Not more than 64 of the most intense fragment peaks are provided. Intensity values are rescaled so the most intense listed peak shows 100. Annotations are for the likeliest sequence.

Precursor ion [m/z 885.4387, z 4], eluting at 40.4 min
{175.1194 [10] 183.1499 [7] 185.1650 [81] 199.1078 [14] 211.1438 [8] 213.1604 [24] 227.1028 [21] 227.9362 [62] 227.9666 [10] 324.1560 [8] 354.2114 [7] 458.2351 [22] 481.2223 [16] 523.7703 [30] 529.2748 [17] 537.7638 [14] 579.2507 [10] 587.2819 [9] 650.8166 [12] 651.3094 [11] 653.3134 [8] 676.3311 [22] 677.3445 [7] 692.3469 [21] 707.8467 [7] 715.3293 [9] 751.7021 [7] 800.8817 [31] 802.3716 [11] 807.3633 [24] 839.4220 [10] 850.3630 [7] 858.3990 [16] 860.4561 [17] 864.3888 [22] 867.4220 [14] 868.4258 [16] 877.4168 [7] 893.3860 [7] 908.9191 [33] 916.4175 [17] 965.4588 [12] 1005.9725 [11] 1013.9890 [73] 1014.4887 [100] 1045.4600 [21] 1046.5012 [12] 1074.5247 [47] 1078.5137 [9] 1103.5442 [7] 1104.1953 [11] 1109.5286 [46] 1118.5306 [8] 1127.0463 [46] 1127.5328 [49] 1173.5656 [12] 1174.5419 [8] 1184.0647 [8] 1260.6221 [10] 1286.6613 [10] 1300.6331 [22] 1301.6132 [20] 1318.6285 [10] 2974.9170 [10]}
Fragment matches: 175.1194 -> y1 +R | 458.2351 -> y4 +PGE | 529.2748 -> y5 +A | 715.3293 -> y7 +GE | 802.3716 -> y8 +S | 916.4175 -> y9 +N | 1045.4600 -> y10 +E | 1173.5656 -> y11 +K | 587.2819 -> y11++ | 1301.6132 -> y12 +Q | 651.3094 -> y12++ | 707.8467 -> y13++ +I | 800.8817 -> y15++ +GE | 858.3990 -> y16++ +N[+0.9840] | 908.9191 -> y17++ +T | 965.4588 -> y18++ +L | 1013.9890 -> y19++ +P | 676.3311 -> y19+++ | 1078.5137 -> y20++ +E | 1127.0463 -> y21++ +P | 751.7021 -> y21+++ | 1260.6221 -> y24++ +GPL | 1109.5286 -> y31+++ | 213.1604 -> b2 +VI | 1286.6613 -> b12 | 1118.5306 -> y21-NH3++ | 185.1650 -> a2 | 183.1499 -> internal IP-CO | 199.1078 -> internal PE-CO | 211.1438 -> internal IP | 227.1028 -> internal PE | 324.1560 -> internal PEP | 579.2507 -> internal PSQEH | 653.3134 -> internal PEPLTN[+0.9840] | 1014.4887 -> y19++ 13C
Shortlist:
- VIPSQEHLDGPLPEPLTN[+0.9840]GEIQKENSGEAPGER	near certain
Modifications: deamidation on N18 | Elemental formula: C151H240N42O56 | Calculated mass: 3537.7223 Da | Error: +0.9 ppm | Matched intensity: 61% | Bond coverage: 19 of 32 | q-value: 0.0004 | Measured neutral mass: 3537.726 Da | Residues whose order the peaks leave open: V1-I2, P3-D9, G10-L12, G19-E20, G27-E28, P30-E32

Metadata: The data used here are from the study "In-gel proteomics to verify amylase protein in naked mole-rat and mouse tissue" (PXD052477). Organisms in this study: Mus musculus and Heterocephalus glaber. Sample details: extract: in-gel tryptic digest. The digesting enzyme was trypsin. MS2 spectra: HCD, acquired on Orbitrap Exploris 480.